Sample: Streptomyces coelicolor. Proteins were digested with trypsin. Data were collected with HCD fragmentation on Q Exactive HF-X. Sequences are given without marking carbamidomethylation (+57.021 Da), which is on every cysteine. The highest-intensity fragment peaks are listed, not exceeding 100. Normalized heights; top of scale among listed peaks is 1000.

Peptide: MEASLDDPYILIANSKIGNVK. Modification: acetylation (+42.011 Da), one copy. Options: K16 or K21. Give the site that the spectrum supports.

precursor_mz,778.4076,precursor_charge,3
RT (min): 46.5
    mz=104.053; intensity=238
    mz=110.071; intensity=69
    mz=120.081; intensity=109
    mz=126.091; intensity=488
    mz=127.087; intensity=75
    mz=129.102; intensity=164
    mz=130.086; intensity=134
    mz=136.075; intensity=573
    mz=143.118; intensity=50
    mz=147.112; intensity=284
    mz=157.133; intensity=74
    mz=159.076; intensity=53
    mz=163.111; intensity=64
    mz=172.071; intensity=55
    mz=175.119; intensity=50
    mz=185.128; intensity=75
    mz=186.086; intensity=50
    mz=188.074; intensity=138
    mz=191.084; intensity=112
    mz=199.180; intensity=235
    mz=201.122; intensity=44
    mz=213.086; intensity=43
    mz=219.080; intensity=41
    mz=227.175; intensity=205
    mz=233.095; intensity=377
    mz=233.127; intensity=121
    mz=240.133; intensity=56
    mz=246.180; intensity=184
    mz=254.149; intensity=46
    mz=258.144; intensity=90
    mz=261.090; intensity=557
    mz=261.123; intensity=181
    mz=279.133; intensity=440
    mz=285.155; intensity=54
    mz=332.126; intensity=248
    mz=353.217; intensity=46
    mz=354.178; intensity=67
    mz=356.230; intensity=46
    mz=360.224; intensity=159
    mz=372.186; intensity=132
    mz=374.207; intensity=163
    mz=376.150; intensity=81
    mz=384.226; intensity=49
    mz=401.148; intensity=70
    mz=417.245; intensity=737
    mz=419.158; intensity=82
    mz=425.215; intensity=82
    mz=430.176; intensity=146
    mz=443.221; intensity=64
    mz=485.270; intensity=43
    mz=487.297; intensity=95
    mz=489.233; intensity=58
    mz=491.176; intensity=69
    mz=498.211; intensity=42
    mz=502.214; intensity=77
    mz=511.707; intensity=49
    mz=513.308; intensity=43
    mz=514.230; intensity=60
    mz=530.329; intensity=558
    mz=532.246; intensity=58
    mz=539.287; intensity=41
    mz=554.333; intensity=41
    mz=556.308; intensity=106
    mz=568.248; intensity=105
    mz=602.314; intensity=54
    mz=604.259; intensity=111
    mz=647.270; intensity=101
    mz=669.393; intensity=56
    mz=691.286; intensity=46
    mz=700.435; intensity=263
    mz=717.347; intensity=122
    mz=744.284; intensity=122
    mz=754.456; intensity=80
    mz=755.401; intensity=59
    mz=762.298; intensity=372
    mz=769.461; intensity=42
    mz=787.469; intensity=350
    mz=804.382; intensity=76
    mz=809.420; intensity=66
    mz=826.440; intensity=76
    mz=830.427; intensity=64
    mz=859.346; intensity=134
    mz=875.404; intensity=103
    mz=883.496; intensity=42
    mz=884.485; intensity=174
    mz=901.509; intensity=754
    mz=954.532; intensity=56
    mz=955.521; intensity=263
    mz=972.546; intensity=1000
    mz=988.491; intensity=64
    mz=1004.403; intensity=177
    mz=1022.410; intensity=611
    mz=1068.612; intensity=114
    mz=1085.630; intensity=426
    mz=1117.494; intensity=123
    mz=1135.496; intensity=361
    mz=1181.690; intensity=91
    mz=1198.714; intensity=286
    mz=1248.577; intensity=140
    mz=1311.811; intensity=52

When tested against y1 at 147.112, y4 at 417.245 and y5 at 530.329, the placement at K16 holds and the placement at K21 does not. The site turns out to be K16: MEASLDDPYILIANSK[+42.0106]IGNVK.

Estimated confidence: 0.99
Fragment assignments: imm M 104.053; imm K(ac)-NH3 126.091; y1-H2O 129.102; y1-NH3 130.086; imm Y 136.075; imm K(ac) 143.118; y1 147.112; IA-CO internal 157.133; AS internal 159.076; GN internal 172.071; IA internal 185.128; AN internal 186.086; IL-CO internal 199.180; SL internal 201.122; DP internal 213.086; IL internal 227.175; a2 233.095; PY-CO internal 233.127; SK[+42.0106]-H2O internal 240.133; y2 246.180; SK[+42.0106] internal 258.144; b2 261.090; PY internal 261.123; IGN internal 285.155; b3 332.126; NSK[+42.0106]-H2O internal 354.178; y3 360.224; NSK[+42.0106] internal 372.186; PYI internal 374.207; DPY internal 376.150; IGNV internal 384.226; b4-H2O 401.148; y4 417.245; b4 419.158; ANSK[+42.0106] internal 443.221; NSK[+42.0106]I internal 485.270; DPYI internal 489.233; DDPY internal 491.176; y5-NH3 513.308; b5-H2O 514.230; y5 530.329; b5 532.246; b6 647.270; y6 700.435; b7-H2O 744.284; b7 762.298; y7-H2O 769.461; y7 787.469; b8 859.346; y8-H2O 883.496; y8-NH3 884.485; y8 901.509; y9-H2O 954.532; y9-NH3 955.521; y9 972.546; b9-H2O 1004.403; b9 1022.410; y10-NH3 1068.612; y10 1085.630; b10-H2O 1117.494; b10 1135.496; y11-NH3 1181.690; y11 1198.714; b11 1248.577